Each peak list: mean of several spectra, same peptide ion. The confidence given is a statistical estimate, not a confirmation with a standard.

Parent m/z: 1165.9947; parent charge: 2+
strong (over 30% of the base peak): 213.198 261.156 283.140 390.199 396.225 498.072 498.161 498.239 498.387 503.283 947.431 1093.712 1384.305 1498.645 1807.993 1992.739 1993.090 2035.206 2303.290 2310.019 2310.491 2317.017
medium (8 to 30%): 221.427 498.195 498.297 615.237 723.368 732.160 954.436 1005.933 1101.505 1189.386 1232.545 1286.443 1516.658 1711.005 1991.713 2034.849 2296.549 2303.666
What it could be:
1) S[+79.9663]AYPGQITSNMFC[+57.0215]AGYLEGGK: very low
2) SAYPGQIT[+79.9663]SNMFC[+57.0215]AGYLEGGK: very low
3) SAYPGQITS[+79.9663]NMFC[+57.0215]AGYLEGGK: very low
4) SAY[+79.9663]PGQITSNMFC[+57.0215]AGYLEGGK: very low
The doubt is over which residue is modified.
Explained peaks (top candidate):
y3: 261.156
y4: 390.199
y5: 503.283
y7: 723.368
y9: 954.436
y10: 1101.505
y11: 1232.545
y14-H2O: 1516.658

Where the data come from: The sample material stems from Escherichia coli. Ion dissociation was performed by HCD.